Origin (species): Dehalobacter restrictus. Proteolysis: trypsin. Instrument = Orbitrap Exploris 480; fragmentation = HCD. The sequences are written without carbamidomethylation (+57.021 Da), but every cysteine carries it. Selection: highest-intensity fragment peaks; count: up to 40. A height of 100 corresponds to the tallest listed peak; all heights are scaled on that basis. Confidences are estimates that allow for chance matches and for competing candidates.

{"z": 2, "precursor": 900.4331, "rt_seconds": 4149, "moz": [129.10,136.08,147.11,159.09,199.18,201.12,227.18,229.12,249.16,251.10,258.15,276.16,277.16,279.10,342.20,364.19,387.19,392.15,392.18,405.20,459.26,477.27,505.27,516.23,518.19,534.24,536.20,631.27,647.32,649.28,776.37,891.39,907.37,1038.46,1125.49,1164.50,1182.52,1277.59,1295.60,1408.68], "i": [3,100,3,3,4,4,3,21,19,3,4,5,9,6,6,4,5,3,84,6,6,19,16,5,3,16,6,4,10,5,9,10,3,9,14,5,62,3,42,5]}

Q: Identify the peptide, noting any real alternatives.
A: LDYIIGSFDEIEEEK
Estimated probability: 0.99

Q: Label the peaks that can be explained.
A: 147.11 is y1; 276.16 is y2; 405.20 is y3; 534.24 is y4; 647.32 is y5; 776.37 is y6; 891.39 is y7; 1038.46 is y8; 1125.49 is y9; 1182.52 is y10; 1295.60 is y11; 1408.68 is y12; 229.12 is b2; 392.18 is b3; 505.27 is b4; 129.10 is y1-H2O; 258.15 is y2-H2O; 387.19 is y3-H2O; 516.23 is y4-H2O; 1164.50 is y10-H2O; 1277.59 is y11-H2O; 201.12 is a2; 364.19 is a3; 477.27 is a4; 199.18 is int II-CO; 227.18 is int II; 249.16 is int YI-CO; 251.10 is int DY-CO; 277.16 is int YI; 279.10 is int DY; 136.08 is imm. Y

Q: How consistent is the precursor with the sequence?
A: theoretical_mz=900.4329; error=+0.2 ppm.

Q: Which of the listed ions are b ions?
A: b2, b3 and b4.

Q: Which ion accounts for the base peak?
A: The peak at m/z 136.08 belongs to imm. Y, i.e. the immonium ion of tyrosine.

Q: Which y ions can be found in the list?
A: y1, y2, y3, y4, y5, y6, y7, y8, y9, y10, y11 and y12.